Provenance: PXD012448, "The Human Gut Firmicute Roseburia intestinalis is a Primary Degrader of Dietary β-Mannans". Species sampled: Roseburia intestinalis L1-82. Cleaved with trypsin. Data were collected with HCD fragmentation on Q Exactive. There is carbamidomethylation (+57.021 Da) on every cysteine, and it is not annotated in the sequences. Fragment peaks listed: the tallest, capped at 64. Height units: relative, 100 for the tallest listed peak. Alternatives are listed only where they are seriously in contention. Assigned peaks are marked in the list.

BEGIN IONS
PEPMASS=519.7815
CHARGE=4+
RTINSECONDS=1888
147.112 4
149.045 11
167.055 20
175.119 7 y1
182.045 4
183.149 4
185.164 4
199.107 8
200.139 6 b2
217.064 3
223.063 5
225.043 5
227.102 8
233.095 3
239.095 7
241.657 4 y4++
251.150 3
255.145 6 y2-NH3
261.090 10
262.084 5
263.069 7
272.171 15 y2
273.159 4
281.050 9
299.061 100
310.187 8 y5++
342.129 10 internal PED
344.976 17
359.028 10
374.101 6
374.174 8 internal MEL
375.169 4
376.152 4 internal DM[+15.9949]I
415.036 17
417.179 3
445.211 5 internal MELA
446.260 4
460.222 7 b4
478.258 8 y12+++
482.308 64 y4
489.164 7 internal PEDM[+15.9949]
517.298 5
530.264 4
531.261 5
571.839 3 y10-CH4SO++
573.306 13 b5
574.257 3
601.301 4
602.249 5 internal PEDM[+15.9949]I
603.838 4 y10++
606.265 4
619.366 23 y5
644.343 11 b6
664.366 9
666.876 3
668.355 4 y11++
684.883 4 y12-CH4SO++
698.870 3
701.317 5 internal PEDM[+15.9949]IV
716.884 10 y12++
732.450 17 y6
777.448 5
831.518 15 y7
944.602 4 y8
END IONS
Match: AKMELAPEDM[+15.9949]IVLHPLPR - 99%
Modifications: oxidation on M10; Monoisotopic mass: 2075.0908 Da; Share of listed intensity explained: 46%; Source protein: Aspartate carbamoyltransferase (pyrB, A0AAQ2UB41); Species: Roseburia intestinalis; Neutral mass: 2075.097 Da; Residues the ladder does not order: A1-K2, M3-E4, D9-M10, P15-L16